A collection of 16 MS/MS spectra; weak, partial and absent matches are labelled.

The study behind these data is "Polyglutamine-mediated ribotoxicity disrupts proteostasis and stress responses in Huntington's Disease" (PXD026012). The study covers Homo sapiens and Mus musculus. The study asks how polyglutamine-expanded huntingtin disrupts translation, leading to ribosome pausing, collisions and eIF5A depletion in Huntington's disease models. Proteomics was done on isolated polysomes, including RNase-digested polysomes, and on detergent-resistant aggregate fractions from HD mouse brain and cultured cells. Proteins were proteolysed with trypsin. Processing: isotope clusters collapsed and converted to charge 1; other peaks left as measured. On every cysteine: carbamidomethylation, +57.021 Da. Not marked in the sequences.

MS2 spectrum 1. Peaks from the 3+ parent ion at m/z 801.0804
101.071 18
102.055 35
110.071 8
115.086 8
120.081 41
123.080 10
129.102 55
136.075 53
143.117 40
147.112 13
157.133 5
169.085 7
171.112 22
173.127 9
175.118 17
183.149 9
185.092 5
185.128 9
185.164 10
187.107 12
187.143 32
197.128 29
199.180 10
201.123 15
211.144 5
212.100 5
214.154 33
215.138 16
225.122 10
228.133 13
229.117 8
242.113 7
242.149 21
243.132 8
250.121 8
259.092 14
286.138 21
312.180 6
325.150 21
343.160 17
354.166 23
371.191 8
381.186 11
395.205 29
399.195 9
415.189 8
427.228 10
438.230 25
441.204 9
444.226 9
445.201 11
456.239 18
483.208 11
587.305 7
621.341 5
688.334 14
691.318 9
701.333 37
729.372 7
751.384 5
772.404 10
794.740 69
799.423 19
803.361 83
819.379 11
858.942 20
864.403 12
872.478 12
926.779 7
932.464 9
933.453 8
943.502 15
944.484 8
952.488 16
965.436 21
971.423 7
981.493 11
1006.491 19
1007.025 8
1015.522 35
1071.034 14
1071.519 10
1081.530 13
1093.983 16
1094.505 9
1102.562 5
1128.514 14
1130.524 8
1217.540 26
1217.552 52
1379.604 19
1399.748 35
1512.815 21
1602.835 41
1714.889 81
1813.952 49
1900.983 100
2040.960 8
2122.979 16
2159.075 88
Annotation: 147.112 y1, 1399.748 y12, 1512.815 y13, 1714.889 y15, 1813.952 y16, 1900.983 y17, 1015.522 y18²⁺, 2159.075 y19, 242.149 b2, 371.191 b3, 129.102 y1-H2O, 1071.034 y19-H2O²⁺, 1071.519 y19-NH3²⁺, 225.122 b2-NH3, 354.166 b3-NH3, 483.208 b4-NH3, 101.071 a1, 214.154 a2, 794.740 precursor-H2O³⁺, 102.055 imm. E
Ranked matches:
1) QLEESVDSLGEELVQLRAQEK via the M+1 peak [90%]
Theoretical neutral mass: 2399.2180 Da | Species: Mus musculus | Measured neutral mass: 2400.219 Da (M+1 peak) | Order not fixed by the main ion series: Q1-L2, D7-S8, G10-E20

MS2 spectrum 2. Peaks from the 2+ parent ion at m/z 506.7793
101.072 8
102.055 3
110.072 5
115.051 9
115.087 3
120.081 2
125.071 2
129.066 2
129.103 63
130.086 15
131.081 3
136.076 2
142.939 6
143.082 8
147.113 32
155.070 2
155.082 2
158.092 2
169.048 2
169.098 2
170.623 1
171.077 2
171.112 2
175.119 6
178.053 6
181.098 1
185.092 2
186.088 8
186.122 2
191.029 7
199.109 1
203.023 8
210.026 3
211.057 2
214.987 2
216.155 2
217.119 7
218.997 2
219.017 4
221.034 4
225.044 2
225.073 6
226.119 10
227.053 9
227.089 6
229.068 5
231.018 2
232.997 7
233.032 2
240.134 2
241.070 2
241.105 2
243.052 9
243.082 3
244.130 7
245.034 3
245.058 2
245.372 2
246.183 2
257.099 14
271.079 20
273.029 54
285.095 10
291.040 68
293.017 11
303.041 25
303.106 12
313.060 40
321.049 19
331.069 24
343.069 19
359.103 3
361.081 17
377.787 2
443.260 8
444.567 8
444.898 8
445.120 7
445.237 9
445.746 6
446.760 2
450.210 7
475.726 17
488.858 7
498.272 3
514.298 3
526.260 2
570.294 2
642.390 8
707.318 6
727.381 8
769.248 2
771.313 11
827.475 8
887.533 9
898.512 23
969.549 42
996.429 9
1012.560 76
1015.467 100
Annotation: 147.113 y1, 443.260 y4, 514.298 y5, 642.390 y6, 827.475 y8, 898.512 y9, 115.051 b1, 186.088 b2, 570.294 b6, 129.103 y1-H2O, 130.086 y1-NH3, 158.092 a2, 498.272 precursor-NH3²⁺, 1012.560 precursor, 101.072 imm. Q
Ranked matches:
1) [Carbamyl]-AAGQKAPAQK [40%]
Measured neutral mass: 1011.544 Da

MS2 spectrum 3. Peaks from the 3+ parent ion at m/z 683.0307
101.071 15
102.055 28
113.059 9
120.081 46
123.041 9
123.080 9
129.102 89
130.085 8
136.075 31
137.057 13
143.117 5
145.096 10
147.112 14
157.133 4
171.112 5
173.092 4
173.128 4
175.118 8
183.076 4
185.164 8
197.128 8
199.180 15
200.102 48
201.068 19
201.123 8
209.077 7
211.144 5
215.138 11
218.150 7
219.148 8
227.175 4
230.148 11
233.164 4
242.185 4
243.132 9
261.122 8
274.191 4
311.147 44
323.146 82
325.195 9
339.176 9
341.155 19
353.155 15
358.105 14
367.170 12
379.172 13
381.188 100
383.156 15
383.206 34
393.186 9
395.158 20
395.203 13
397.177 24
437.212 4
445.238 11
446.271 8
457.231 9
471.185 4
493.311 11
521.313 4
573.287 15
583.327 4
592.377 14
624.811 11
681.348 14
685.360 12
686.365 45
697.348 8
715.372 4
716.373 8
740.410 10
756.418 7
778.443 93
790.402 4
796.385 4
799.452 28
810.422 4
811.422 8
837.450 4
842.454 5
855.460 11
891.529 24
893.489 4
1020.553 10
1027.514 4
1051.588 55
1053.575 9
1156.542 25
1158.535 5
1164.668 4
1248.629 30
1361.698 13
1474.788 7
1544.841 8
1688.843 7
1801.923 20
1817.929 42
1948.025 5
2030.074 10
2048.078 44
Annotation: no ion series assigned
Ranked matches: no reliable match
Measured neutral mass: 2046.070 Da

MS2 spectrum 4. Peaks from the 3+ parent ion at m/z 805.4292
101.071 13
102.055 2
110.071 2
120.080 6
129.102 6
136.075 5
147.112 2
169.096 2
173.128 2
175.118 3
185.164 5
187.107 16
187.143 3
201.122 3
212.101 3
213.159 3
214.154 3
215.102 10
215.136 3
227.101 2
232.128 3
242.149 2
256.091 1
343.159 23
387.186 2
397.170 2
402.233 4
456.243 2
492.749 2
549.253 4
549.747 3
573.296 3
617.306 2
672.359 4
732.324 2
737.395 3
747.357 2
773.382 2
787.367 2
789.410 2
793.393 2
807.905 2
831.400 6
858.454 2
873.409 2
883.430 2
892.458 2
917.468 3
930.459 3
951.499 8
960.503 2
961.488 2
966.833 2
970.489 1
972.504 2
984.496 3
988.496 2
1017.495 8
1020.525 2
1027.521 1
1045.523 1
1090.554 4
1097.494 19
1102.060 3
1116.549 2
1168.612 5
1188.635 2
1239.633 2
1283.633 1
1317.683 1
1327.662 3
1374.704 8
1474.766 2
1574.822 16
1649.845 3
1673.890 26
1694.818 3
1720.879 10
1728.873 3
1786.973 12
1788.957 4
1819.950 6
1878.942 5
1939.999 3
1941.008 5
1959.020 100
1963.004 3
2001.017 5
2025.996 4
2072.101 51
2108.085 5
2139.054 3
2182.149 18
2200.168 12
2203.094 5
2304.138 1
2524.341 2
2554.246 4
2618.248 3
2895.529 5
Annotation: 175.118 y1, 1188.635 y9, 1317.683 y10, 1374.704 y11, 737.395 y12²⁺, 1574.822 y13, 1673.890 y14, 1786.973 y15, 951.499 y16²⁺, 1959.020 y17, 2072.101 y18, 2200.168 y19, 215.102 b2, 343.159 b3, 456.243 b4, 1020.525 b18²⁺, 1941.008 y17-H2O, 2182.149 y19-H2O, 187.107 a2, 173.128 internal-VT-CO, 185.164 internal-IV-CO, 201.122 internal-VT, 213.159 internal-IV, 214.154 internal-QI-CO, 242.149 internal-QI, 387.186 internal-TVGE, 101.071 imm. Q, 102.055 imm. E
Ranked matches:
1) DVQIGDIVTVGECRPLSK[Lactyl]TVR [30%]
Measured neutral mass: 2413.266 Da

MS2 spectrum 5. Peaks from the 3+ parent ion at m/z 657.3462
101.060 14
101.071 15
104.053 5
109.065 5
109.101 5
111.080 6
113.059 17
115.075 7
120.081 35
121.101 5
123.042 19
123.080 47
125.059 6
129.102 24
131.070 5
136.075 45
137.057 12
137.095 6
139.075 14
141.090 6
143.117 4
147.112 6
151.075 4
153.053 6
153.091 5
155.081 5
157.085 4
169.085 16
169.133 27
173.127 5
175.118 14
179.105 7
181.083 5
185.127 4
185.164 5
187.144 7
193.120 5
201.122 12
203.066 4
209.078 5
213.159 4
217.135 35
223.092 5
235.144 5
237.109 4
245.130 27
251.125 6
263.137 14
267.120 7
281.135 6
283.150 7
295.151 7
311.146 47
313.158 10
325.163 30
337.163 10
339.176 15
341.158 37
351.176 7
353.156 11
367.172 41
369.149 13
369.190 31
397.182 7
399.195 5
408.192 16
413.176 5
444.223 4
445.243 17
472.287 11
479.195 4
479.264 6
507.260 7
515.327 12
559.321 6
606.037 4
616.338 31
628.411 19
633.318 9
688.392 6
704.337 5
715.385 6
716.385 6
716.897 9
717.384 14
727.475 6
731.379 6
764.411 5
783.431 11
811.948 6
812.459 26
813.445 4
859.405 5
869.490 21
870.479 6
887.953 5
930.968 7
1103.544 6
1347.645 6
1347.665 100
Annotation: 175.118 y1, 472.287 y4, 559.321 y5, 616.338 y6, 812.459 y8, 1103.544 y11, 1347.665 y13, 245.130 b2, 408.192 b3, 507.260 b4, 217.135 a2, 479.264 a4, 445.243 internal-LPFS, 479.195 internal-PFSM[Oxidation], 104.053 imm. M, 120.081 imm. F, 136.075 imm. Y
Ranked matches:
1) IMYVLPFSM[Oxidation]GPVGSPLSR via the M+3 peak [99%]
Theoretical neutral mass: 1966.0056 Da | Species: Mus musculus | Measured neutral mass: 1969.017 Da (M+3 peak) | Order not fixed by the main ion series: I1-M2, P6-F7, S8-G10, P11-V12, P15-S17

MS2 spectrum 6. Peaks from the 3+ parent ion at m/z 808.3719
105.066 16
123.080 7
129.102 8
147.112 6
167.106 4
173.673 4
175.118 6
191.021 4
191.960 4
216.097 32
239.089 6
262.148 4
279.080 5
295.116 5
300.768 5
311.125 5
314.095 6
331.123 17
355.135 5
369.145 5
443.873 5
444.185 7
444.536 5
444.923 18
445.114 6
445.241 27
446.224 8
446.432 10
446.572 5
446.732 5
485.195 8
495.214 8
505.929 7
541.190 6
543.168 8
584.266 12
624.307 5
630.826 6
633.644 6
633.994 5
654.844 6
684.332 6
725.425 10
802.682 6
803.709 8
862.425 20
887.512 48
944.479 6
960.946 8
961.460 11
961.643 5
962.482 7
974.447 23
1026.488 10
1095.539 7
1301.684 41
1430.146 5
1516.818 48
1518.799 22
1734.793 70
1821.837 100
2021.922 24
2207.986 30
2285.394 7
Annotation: 175.118 y1, 262.148 y2, 725.425 y7, 1734.793 y16, 1821.837 y17, 960.946 y18²⁺, 2021.922 y19, 2207.986 y21, 216.097 b2, 331.123 b3, 862.425 y17-H3PO4²⁺, 962.482 y19-H3PO4²⁺, 314.095 b3-NH3, 485.195 b5-H2O, 584.266 b6-H2O, 802.682 precursor-NH3³⁺
Ranked matches:
1) SQDATVSPGSEQSEKS[Phospho]PGPIVSR [75%]
2) SQDATVSPGSEQS[Phospho]EKSPGPIVSR [10%]
Species: Mus musculus | Measured neutral mass: 2422.094 Da

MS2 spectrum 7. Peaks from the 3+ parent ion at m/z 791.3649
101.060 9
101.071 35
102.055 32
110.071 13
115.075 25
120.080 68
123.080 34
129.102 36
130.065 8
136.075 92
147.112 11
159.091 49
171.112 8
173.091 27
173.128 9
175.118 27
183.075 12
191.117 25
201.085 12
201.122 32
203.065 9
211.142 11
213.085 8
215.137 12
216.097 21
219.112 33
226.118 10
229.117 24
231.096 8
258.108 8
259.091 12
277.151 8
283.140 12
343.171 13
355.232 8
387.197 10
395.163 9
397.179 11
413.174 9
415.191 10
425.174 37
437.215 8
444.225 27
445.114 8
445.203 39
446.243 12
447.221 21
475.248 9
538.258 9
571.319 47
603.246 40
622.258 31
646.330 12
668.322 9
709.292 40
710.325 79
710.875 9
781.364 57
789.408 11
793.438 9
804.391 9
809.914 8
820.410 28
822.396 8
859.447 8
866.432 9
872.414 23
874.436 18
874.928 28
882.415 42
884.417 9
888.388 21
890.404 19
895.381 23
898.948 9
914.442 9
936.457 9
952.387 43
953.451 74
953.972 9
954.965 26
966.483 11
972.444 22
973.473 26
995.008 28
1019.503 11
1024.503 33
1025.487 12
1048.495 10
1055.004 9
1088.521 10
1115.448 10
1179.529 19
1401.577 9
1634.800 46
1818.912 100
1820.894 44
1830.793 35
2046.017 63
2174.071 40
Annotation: 175.118 y1, 710.325 y6, 781.364 y7, 882.415 y8, 953.451 y9, 219.112 b2, 447.221 b4, 646.330 y6-CH4SO, 191.117 a2, 102.055 imm. E, 120.080 imm. F
Ranked matches:
1) AFVEVN[Deamidated]EEGTEAAAATAGM[Oxidation]MTVR [65%]
2) AFVEVNEEGTEAAAATAGMM[Oxidation]TVR via the M+1 peak [15%]
3) AFVEVNEEGTEAAAATAGM[Oxidation]MTVR via the M+1 peak [10%]
Measured neutral mass: 2371.073 Da
Likely interfering peptide: LTESPCALVASQYGWSGNM[Oxidation]ER (3+, m/z 791.36): 215.137 b2, 622.258 y5, 709.292 y6, 872.414 b8, 952.387 y8, 1115.448 y9, 1401.577 y12

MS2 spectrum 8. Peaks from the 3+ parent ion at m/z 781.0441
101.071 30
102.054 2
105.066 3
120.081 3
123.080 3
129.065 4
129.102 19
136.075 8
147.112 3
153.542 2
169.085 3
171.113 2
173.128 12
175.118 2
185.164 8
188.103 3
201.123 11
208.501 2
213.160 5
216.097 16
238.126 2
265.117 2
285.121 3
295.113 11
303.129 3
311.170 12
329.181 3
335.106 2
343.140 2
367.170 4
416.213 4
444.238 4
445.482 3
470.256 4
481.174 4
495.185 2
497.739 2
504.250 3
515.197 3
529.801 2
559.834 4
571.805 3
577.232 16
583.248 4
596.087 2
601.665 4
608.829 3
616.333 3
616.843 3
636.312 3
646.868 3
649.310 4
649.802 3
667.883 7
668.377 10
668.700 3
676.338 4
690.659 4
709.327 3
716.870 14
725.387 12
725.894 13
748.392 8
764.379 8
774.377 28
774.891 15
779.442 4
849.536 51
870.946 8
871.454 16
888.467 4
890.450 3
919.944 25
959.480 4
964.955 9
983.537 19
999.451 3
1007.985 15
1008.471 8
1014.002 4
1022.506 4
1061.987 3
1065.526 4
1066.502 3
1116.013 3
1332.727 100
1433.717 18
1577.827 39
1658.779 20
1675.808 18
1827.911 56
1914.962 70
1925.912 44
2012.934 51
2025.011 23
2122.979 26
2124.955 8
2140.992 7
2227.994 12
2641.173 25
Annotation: 175.118 y1, 849.536 y7, 608.829 y10²⁺, 716.870 y12²⁺, 774.377 y13²⁺, 1675.808 y14, 919.944 y15²⁺, 1925.912 y16, 2012.934 y17, 2140.992 y18, 201.123 b2, 329.181 b3, 416.213 b4, 667.883 y12-H3PO4²⁺, 725.387 y13-H3PO4²⁺, 1577.827 y14-H3PO4, 1658.779 y14-NH3, 870.946 y15-H3PO4²⁺, 1914.962 y17-H3PO4, 2122.979 y18-H2O, 1061.987 y18-H2O²⁺, 1065.526 y19-H3PO4²⁺, 311.170 b3-H2O, 173.128 a2, 188.103 internal-SQ-CO, 216.097 internal-SQ, 303.129 internal-SQS, 101.071 imm. Q, 102.054 imm. E, 136.075 imm. Y, 725.894 y13-H3PO4²⁺+i, 871.454 y15-H3PO4²⁺+i
Ranked matches:
1) LSQSSYQDSESLS[Phospho]PPRKVPR [70%]
2) LSQSSYQDSES[Phospho]LSPPRKVPR [30%]
Species: Mus musculus | Measured neutral mass: 2340.110 Da

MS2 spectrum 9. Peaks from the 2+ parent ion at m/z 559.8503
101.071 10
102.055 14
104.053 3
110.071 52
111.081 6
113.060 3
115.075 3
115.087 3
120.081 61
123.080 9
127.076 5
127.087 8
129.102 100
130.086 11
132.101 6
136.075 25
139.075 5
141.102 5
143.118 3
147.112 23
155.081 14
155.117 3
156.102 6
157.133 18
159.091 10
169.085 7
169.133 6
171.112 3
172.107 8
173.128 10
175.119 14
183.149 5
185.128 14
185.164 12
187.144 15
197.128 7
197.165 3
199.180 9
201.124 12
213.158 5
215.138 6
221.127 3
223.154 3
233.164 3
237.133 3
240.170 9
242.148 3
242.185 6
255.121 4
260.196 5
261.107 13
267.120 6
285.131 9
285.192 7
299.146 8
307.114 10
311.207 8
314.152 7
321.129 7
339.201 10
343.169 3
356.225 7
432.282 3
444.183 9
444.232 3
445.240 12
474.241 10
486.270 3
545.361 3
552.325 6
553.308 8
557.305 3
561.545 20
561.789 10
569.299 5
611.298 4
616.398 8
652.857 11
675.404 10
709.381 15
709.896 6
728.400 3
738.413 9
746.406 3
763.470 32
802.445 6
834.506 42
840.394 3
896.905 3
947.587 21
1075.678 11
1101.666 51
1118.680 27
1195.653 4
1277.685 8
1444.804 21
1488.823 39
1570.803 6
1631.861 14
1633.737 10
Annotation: 147.112 y1, 260.196 y2, 432.282 y4, 545.361 y5, 616.398 y6, 763.470 y7, 834.506 y8, 947.587 y9, 172.107 b1, 285.192 b2, 356.225 b3, 129.102 y1-H2O, 130.086 y1-NH3, 242.185 y2-H2O, 339.201 b3-NH3, 486.270 b4-NH3, 557.305 b5-NH3, 120.081 imm. F
Ranked matches:
1) [Carbamyl]-KIAFAITAIK [90%]
Theoretical neutral mass: 1117.6859 Da | Measured neutral mass: 1117.686 Da | Order not fixed by the main ion series: T7-A8

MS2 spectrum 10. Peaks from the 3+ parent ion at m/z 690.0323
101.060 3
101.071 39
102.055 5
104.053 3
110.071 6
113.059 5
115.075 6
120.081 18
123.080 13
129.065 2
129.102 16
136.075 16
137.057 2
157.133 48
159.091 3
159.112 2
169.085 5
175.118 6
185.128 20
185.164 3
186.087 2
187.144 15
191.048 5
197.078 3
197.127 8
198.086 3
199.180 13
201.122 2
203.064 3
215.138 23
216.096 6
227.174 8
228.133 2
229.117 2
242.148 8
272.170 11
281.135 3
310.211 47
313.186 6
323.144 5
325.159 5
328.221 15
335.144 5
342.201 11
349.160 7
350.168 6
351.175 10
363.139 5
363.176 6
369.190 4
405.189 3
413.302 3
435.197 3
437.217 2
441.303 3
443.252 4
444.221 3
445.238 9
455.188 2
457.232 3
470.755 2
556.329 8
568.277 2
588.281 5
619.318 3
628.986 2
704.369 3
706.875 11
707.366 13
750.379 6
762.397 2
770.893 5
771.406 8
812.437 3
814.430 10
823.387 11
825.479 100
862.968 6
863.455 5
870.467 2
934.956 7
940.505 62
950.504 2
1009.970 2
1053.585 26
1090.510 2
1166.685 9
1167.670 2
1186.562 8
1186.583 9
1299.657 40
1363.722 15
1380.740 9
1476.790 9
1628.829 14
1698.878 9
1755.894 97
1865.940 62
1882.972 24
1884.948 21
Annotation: 350.168 y2, 588.281 y4, 437.217 y6²⁺, 1186.583 y9, 1299.657 y10, 706.875 y11²⁺, 814.430 y13²⁺, 1698.878 y14, 1755.894 y15, 185.128 b2, 313.186 b3, 762.397 y12-NH3²⁺, 1865.940 y16-H2O, 157.133 a2, 198.086 internal-GAS-H2O, 216.096 internal-GAS, 101.071 imm. Q, 102.055 imm. E, 110.071 imm. H, 159.091 imm. W
Ranked matches:
1) ALQGASQIIAEIRETHLW[Dioxidation] [85%]
Theoretical neutral mass: 2067.0749 Da | Measured neutral mass: 2067.075 Da | Order not fixed by the main ion series: A1-L2, S6-Q7, A10-I12, R13-E14, T15-H16, L17-W18

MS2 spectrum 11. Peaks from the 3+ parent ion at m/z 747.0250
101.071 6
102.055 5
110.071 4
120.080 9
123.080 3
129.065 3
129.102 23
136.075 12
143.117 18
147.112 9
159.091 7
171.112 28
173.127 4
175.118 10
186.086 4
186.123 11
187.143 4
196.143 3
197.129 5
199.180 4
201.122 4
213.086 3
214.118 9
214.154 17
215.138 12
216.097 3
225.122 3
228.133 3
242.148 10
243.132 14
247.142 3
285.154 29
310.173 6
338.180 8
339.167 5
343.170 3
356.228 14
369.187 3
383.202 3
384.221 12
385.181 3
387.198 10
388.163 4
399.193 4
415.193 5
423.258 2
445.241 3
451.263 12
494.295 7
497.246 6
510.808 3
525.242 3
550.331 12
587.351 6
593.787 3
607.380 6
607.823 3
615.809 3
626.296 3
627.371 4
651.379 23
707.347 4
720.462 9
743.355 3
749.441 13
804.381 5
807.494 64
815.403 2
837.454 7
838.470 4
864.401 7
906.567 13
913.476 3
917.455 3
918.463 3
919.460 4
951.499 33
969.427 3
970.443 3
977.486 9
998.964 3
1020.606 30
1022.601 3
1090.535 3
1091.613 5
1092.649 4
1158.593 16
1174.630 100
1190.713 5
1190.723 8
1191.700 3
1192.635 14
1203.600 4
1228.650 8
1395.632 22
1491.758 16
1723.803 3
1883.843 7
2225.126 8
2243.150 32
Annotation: no ion series assigned
Ranked matches: no peptide assigned
Measured neutral mass: 2238.053 Da

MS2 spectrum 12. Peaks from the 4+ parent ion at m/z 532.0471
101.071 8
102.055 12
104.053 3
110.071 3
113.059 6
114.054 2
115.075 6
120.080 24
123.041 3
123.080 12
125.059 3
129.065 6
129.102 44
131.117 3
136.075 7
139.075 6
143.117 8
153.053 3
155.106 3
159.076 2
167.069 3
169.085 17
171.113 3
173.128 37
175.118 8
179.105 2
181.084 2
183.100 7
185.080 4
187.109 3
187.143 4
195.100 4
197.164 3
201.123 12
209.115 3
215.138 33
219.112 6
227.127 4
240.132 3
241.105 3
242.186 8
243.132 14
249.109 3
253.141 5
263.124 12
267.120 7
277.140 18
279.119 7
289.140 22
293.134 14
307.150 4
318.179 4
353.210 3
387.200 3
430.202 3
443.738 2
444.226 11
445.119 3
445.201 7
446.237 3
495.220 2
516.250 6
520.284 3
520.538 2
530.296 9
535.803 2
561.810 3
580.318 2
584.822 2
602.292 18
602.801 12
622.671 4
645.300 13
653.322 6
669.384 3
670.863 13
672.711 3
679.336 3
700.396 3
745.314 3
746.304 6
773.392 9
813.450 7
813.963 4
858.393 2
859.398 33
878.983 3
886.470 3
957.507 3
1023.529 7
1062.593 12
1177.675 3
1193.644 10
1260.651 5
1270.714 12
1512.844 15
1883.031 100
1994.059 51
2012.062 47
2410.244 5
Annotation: no ion series assigned
Ranked matches: no reliable match
Measured neutral mass: 2124.159 Da

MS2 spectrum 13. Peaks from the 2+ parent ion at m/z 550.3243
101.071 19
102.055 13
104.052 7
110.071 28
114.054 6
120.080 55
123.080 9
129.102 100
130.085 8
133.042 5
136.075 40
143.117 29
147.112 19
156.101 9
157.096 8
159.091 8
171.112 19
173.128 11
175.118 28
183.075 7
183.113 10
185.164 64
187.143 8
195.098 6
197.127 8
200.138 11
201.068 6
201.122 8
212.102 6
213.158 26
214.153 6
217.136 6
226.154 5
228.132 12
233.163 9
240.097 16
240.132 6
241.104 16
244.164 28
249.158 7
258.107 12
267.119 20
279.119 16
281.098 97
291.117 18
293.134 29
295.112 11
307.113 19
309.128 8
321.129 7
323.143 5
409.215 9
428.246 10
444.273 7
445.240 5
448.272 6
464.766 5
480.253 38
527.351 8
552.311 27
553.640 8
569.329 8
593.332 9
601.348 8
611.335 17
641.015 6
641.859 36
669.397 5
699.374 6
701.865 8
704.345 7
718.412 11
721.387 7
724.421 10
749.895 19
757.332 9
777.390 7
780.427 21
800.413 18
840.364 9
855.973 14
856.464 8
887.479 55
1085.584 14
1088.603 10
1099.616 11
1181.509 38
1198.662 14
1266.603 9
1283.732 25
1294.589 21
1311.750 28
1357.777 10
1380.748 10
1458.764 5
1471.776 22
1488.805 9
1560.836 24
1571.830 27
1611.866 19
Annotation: 147.112 y1, 448.272 y3, 611.335 y4, 724.421 y5, 887.479 y6, 213.158 b2, 129.102 y1-H2O, 130.085 y1-NH3, 185.164 a2, 136.075 imm. Y
Ranked matches:
1) IVYLYTK[Lactyl]K [75%]
Measured neutral mass: 1098.634 Da

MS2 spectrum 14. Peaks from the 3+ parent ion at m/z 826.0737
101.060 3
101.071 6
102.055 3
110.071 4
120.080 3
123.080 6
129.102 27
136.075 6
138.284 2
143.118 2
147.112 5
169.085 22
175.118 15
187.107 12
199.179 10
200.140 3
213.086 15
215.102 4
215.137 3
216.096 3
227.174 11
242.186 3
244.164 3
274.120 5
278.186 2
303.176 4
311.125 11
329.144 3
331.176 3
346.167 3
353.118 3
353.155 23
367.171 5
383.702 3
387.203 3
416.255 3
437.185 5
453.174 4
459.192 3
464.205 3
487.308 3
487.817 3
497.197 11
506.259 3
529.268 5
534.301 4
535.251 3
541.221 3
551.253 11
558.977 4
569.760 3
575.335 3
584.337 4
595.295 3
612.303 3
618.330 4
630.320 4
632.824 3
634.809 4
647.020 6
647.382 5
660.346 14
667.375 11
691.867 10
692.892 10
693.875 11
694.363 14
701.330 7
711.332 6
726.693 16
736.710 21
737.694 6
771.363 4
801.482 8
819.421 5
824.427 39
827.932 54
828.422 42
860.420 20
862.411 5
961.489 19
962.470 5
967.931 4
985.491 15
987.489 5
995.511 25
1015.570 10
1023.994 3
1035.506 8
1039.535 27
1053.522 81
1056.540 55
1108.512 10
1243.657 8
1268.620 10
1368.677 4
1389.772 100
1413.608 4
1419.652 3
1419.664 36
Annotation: 175.118 y1, 303.176 y2, 416.255 y3, 860.420 y7, 961.489 y8, 1108.512 y9, 1419.664 y12, 227.174 b2, 985.491 b9, 1056.540 b10, 1268.620 b12, 634.809 b12²⁺, 595.295 y10-H2O²⁺, 701.330 y12-H2O²⁺, 199.179 a2, 387.203 internal-CLL, 101.071 imm. Q
Ranked matches:
1) LIQRGSNTDAPDVM[Oxidation]TGNCLLQR via the M+1 peak [90%]
Theoretical neutral mass: 2474.2006 Da | Species: Mus musculus | Measured neutral mass: 2475.199 Da (M+1 peak) | Order not fixed by the main ion series: Q3-D9, P11-D12, G16-L19

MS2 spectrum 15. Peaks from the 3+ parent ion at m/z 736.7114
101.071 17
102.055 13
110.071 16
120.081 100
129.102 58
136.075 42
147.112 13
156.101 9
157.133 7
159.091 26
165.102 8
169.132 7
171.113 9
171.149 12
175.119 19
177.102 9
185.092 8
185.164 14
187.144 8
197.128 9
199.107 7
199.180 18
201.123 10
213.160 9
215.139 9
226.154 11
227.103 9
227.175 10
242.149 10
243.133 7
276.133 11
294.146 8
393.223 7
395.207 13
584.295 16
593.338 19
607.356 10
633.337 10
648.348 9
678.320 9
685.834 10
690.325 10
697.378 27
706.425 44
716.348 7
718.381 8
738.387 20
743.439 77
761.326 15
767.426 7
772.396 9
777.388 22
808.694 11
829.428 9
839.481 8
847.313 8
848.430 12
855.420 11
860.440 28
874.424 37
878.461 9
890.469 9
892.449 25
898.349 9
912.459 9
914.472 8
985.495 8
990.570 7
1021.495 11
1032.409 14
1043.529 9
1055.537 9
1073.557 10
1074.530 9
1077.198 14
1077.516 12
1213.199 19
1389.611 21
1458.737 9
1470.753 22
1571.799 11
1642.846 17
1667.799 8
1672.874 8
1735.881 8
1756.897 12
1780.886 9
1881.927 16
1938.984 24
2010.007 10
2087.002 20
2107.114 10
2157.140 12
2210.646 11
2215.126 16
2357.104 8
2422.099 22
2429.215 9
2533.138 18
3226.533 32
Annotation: 175.119 y1, 393.223 y3, 593.338 y4, 706.425 y5, 990.570 y8, 584.295 b5, 697.378 b6, 860.440 b7, 1389.611 b12, 227.103 b4-H2O²⁺, 102.055 imm. E, 120.081 imm. F, 136.075 imm. Y
Ranked matches:
1) RGPCIIYNEDNGIIK[Lactyl]AFR [75%]
Measured neutral mass: 2207.112 Da

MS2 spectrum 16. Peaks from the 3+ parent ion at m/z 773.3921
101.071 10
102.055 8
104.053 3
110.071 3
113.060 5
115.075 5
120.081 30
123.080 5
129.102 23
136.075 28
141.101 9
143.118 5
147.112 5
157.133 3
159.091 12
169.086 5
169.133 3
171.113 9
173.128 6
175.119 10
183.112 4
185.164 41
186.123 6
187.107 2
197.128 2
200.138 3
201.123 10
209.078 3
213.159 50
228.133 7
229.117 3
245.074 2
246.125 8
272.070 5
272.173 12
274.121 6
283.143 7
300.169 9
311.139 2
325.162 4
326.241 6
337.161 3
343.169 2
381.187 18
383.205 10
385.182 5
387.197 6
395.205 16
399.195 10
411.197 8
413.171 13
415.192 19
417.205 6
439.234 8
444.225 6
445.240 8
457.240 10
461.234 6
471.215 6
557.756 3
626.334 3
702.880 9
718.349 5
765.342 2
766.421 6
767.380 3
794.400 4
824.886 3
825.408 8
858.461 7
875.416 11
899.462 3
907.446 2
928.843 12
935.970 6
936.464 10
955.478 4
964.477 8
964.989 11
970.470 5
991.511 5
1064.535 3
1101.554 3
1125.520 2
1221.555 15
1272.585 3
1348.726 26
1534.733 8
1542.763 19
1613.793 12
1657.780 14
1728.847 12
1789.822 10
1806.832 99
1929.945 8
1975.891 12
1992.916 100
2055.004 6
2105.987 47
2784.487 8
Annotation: no ion series assigned
Ranked matches: unidentified
Measured neutral mass: 2317.154 Da